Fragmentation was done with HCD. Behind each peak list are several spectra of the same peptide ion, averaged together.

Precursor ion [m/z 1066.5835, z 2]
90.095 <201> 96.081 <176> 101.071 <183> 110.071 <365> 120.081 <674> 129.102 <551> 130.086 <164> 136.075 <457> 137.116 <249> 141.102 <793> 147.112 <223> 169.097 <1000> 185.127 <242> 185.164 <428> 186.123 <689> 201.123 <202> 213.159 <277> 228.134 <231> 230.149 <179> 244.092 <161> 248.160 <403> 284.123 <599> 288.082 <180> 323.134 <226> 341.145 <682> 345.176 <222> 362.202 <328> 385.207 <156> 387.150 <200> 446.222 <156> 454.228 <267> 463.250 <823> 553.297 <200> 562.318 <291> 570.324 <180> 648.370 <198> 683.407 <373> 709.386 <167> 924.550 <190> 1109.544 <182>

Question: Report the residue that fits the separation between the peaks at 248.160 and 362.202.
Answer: Gap 114.042: asparagine (N), residue mass 114.043.

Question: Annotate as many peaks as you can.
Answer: 147.112 [y1], 248.160 [y2], 362.202 [y3], 463.250 [y4], 562.318 [y5], 709.386 [y6], 1109.544 [y10], 213.159 [b2], 385.207 [b4], 570.324 [b5], 683.407 [b6], 924.550 [b8], 129.102 [y1-H2O], 130.086 [y1-NH3], 230.149 [y2-H2O], 345.176 [y3-NH3], 446.222 [y4-NH3], 553.297 [b5-NH3], 185.164 [a2], 201.123 [VT internal], 288.082 [GDD internal], 387.150 [VGDD internal], 101.071 [immonium Q], 120.081 [immonium F]

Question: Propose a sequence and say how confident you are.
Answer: VLGDK(cam)IQLVGDDLFVTNTK (0.90); VLGD(cam)KIQLVGDDLFVTNTK (0.10)

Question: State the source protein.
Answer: Enolase (eno, P0A6P9), residues 307 to 325.

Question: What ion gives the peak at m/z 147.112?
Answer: m/z 147.112 corresponds to y1, i.e. the last residue (K), charge 1+.

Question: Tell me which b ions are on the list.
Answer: b2, b4, b5, b6 and b8.